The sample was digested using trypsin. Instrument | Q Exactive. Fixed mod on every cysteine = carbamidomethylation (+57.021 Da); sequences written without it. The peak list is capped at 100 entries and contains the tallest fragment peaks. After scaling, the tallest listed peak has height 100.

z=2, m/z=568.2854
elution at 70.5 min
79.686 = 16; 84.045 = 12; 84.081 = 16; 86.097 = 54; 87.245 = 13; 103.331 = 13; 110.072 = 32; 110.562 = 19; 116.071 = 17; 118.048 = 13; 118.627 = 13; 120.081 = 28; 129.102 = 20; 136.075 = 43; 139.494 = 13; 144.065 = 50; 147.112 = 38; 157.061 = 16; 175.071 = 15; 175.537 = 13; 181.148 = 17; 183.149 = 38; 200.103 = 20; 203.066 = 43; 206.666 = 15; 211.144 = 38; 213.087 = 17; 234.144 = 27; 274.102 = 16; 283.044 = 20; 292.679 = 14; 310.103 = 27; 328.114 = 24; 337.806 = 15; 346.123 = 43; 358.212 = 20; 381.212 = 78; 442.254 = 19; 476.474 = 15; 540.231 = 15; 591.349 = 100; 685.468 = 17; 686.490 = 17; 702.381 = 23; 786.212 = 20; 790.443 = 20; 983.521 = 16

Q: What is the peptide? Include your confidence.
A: [+42.0106]-TSDAQPIFSK
Estimated confidence: high

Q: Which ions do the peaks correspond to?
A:
m/z 84.045: immonium Q-NH3
m/z 84.081: immonium K-NH3
m/z 86.097: immonium L/I
m/z 116.071: a1+
m/z 120.081: immonium F
m/z 129.102: y1-H2O+
m/z 144.065: b1+
m/z 147.112: y1+
m/z 175.071: internal SD-CO
m/z 183.149: internal PI-CO
m/z 200.103: internal AQ
m/z 203.066: internal SD
m/z 211.144: internal PI
m/z 213.087: b2-H2O+
m/z 234.144: y2+
m/z 274.102: internal SDA
m/z 328.114: b3-H2O+
m/z 346.123: b3+
m/z 358.212: internal PIF
m/z 381.212: y3+
m/z 591.349: y5+
m/z 702.381: y6-NH3+
m/z 790.443: y7+

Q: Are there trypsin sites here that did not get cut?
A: No site was missed.

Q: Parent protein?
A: guanidinoacetate N-methyltransferase (GAMT, A0A671VCU1), residues 2 to 11.

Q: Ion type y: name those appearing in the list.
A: y1, y2, y3, y5 and y7.